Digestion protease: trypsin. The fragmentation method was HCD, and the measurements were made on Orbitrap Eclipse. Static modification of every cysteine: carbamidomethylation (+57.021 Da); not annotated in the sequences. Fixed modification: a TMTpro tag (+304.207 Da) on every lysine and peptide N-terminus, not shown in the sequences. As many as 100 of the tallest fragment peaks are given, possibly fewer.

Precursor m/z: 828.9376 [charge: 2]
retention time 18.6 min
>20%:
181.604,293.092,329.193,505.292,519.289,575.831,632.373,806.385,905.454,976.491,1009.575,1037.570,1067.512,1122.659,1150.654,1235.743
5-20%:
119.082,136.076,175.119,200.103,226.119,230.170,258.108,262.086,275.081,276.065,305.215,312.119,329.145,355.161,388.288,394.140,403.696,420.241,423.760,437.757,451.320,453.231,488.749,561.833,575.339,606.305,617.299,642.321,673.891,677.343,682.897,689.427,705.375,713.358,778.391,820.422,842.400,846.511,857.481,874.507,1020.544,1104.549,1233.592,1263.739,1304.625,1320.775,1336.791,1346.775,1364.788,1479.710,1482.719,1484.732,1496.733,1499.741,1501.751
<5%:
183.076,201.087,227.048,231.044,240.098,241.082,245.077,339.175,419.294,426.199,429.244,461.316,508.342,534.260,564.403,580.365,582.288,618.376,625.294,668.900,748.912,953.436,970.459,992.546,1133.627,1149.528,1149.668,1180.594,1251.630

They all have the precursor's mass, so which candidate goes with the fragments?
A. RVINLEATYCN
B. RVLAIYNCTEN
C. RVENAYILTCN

RVENAYILTCN, listed as C.

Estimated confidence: almost certain, 99%
Interpreted peaks: 136.076 (imm Y) | 275.081 (y2-18) | 276.065 (y2-17) | 293.092 (y2) | 305.215 (intact tag) | 394.140 (y3) | 429.244 (b5-17^2) | 437.757 (b5^2) | 461.316 (b1) | 519.289 (b6^2) | 575.831 (b7^2) | 632.373 (b8^2) | 673.891 (b9-18^2) | 682.897 (b9^2) | 689.427 (b3) | 820.422 (p-17^2) | 846.511 (a5) | 857.481 (b5-17) | 874.507 (b5) | 1009.575 (a6) | 1020.544 (b6-17) | 1037.570 (b6) | 1122.659 (a7) | 1133.627 (b7-17) | 1150.654 (b7) | 1235.743 (a8) | 1263.739 (b8) | 1336.791 (a9) | 1346.775 (b9-18) | 1364.788 (b9)